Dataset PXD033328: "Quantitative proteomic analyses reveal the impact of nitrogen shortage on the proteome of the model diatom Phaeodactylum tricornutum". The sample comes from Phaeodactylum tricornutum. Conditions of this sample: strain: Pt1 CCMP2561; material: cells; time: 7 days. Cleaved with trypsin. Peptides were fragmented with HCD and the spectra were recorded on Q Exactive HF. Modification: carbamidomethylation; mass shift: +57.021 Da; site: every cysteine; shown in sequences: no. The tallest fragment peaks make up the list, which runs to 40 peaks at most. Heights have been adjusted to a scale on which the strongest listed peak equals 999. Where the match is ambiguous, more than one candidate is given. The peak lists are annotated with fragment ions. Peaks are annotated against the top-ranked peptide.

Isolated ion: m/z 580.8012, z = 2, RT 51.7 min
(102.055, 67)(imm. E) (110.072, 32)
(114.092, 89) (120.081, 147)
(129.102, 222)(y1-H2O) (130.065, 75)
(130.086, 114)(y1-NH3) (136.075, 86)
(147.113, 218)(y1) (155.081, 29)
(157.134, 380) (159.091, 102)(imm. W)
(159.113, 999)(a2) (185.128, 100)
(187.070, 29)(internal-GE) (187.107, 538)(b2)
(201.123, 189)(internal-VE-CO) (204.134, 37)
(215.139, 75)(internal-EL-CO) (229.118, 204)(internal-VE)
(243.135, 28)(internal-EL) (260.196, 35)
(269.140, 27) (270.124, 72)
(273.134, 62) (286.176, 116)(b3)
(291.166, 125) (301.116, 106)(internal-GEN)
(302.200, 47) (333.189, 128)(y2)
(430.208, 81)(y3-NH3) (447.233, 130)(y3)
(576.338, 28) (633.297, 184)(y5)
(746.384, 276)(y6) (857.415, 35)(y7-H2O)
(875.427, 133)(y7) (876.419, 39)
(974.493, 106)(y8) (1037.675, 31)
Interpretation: SVVELGENWK
Reliability: 0.99
Modified residues: none | Formula: C52H81N13O17 | Calculated monoisotopic mass: 1159.5873 Da | Error: +0.4 ppm | Intensity explained: 74% | Measured neutral mass: 1159.588 Da